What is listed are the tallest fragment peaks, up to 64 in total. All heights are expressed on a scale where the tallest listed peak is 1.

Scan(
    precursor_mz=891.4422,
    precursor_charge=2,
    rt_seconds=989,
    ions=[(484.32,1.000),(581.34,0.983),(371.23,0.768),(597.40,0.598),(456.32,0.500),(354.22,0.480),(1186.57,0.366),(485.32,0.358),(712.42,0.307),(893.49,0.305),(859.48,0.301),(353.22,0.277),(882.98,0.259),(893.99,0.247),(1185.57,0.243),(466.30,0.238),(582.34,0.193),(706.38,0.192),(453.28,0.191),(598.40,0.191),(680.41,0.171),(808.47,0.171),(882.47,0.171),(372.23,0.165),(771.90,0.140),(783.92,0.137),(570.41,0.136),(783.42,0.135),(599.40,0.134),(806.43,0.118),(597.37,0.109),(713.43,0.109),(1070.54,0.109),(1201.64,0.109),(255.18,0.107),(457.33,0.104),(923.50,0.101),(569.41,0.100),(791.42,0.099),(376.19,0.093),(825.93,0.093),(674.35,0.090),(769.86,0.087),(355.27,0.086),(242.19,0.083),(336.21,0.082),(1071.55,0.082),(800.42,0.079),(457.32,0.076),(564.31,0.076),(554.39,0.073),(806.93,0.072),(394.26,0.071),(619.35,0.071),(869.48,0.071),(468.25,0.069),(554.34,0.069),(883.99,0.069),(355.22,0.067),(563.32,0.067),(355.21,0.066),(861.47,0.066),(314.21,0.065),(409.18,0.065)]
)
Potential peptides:
1. LGAELIDM[Oxidation]DQVQVHPT 99%
PTMs: oxidation on M8 | Precursor error: +1.8 ppm | Bonds covered: 13 of 15 | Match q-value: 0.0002 | Source protein: Fumarate reductase 2 (OSM1, P21375) | Observed mass: 1780.870 Da
Labelled peaks:
b3 242.19
y3-H2O 336.21
b4-H2O 353.22
y3 354.22
y3 13C 355.21
b4 371.23
b4 13C 372.23
y4 453.28
a5 456.32
b5-H2O 466.30
b5 484.32
b5 13C 485.32
y5-H2O 563.32
y5-NH3 564.31
a6 569.41
y5 581.34
y5 13C 582.34
b6 597.40
b6 13C 598.40
y6 680.41
y12++ 706.38
b7 712.42
b7 13C 713.43
b14++ 783.42
y7-NH3 791.42
y14++ 806.43
y7 808.47
b8 859.48
prec-H2O++ 882.47
y8 923.50
y9 1070.54
y9 13C 1071.55
y10 1185.57
b11 1201.64

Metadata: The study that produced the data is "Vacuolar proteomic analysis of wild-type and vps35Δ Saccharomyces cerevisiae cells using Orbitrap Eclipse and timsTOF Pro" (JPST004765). organism=Saccharomyces cerevisiae. Recorded for this sample: strain: BY4741; material: isolated vacuoles; genotype: wild type; time: stationary phase. The enzyme used for digestion was trypsin. The fragment scans are low resolution (about ±0.5 m/z).